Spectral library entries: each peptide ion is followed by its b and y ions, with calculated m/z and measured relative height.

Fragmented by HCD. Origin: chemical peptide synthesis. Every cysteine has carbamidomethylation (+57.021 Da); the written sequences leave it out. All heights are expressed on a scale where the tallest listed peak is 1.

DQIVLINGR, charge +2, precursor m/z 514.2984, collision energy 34
BEGIN PEAKS
	244.093	1.000 = b2+
	671.420	0.690 = y6+
	572.352	0.550 = y5+
	784.504	0.360 = y7+
	357.177	0.260 = b3+
	459.267	0.260 = y4+
	346.183	0.110 = y3+
	175.119	0.070 = y1+
	456.245	0.050 = b4+
	232.140	0.020 = y2+
END PEAKS

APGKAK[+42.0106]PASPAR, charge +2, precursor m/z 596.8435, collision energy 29
BEGIN PEAKS
	598.331	1.000 = y6+
	561.325	0.930 = y11++
	839.473	0.730 = y8+
	595.356	0.460 = b6+
	512.799	0.370 = y10++
	768.436	0.340 = y7+
	1024.590	0.280 = y10+
	484.288	0.240 = y9++
	354.214	0.230 = b4+
	425.251	0.180 = b5+
	169.097	0.140 = b2+
	226.119	0.050 = b3+
	343.209	0.050 = y3+
	967.568	0.040 = y9+
	175.119	0.030 = y1+
END PEAKS

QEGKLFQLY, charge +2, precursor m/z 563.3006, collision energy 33
BEGIN PEAKS
	182.081	1.000 = y1+
	295.165	0.550 = y2+
	703.377	0.260 = b6+
	868.493	0.220 = y7+
	831.436	0.150 = b7+
	944.520	0.140 = b8+
	258.108	0.090 = b2+
	315.130	0.080 = b3+
	556.309	0.050 = b5+
	997.535	0.050 = y8+
	423.224	0.040 = y3+
	472.764	0.040 = b8++
	352.192	0.030 = b6++
	416.222	0.030 = b7++
	443.225	0.020 = b4+
	811.471	0.020 = y6+
END PEAKS

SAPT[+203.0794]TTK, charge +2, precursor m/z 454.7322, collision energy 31
BEGIN PEAKS
	159.076	1.000 = b2+
	349.208	0.910 = y3+
	750.388	0.560 = y5+
	248.160	0.360 = y2+
	147.113	0.320 = y1+
	375.698	0.100 = y5++
END PEAKS